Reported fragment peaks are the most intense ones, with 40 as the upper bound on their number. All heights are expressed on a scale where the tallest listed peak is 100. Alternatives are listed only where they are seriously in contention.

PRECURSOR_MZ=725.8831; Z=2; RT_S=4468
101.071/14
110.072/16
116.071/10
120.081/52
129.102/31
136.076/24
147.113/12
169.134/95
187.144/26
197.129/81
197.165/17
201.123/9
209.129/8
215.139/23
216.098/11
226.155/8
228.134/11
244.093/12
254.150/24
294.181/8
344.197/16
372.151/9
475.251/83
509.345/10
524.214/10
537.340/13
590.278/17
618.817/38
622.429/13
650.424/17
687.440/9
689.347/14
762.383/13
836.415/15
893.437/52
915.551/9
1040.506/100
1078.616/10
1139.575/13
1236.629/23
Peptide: ITPVFGFVDPSGSK, very strong
Modifications: none; Calculated mass: 1449.7504 Da; Explained intensity: 62%; Bonds covered: 9 of 13; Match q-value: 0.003; Organism: Caenorhabditis elegans; Order not shown by the fragments: I1-T2, P10-S13
Fragment annotation: 120.081: imm(F), 129.102: y1-H2O, 147.113: y1, 187.144: a2, 197.129: b2-H2O, 215.139: b2, 294.181: b3-H2O, 344.197: PVF internal, 475.251: y5, 590.278: y6, 618.817: y12^2+, 689.347: y7, 836.415: y8, 893.437: y9, 1040.506: y10, 1139.575: y11, 1236.629: y12

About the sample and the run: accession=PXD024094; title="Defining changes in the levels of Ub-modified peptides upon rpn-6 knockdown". organism=Caenorhabditis elegans. Proteins were digested with trypsin. Fragmentation by HCD; spectra measured on Q Exactive HF.